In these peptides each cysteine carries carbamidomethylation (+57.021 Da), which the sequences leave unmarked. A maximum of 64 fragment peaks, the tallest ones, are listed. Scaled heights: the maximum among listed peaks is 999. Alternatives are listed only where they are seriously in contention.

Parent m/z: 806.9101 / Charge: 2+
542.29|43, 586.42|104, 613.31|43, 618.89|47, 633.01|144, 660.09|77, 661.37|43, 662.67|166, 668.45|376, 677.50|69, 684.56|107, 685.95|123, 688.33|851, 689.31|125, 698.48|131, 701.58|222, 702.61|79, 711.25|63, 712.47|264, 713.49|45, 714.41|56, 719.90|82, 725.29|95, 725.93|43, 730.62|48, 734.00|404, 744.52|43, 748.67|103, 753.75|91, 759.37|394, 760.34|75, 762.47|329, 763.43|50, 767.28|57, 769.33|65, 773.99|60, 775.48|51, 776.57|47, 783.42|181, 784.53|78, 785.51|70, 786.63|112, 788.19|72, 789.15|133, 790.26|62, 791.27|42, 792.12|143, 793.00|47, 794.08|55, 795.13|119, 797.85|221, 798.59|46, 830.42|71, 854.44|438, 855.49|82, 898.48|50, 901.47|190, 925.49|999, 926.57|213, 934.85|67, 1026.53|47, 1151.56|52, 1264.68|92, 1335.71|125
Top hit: RDVQNVAAAPELAMGA
Estimated confidence: 0.99
Alternatives: nothing close
PTMs: none
Monoisotopic mass: 1611.8039 Da
Mass error: +1.1 ppm
Intensity explained: 64%
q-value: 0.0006
From protein: Sulfhydryl oxidase 1 (QSOX1, O00391)
Position in protein: 553-568
Measured neutral mass: 1611.806 Da
Termini: one end was not made by the enzyme
Fragment ions:
b9	925.49
y7	688.33
b8	854.44
b14++	734.00
y8	759.37
b13++	668.45
b15++	762.47
b6	712.47
p-H2O++	797.85
b9 13C	926.57
y10	901.47
b7	783.42
b12++	633.01
b13	1335.71
y7 13C	689.31
b12	1264.68
b8 13C	855.49
b7 13C	784.53
y8 13C	760.34
y9	830.42
b11	1151.56
b6 13C	713.49
b5	613.31

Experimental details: Sample from Homo sapiens. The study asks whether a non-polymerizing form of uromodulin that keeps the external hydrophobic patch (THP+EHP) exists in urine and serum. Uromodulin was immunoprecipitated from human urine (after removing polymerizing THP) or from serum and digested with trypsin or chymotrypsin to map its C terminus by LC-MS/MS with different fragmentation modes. Recorded for this sample: method: Orbitrap Fusion Lumos, trypsin digest, CID. Proteins were digested with trypsin. Fragmentation by CID. Fragment tolerance: 0.5 m/z.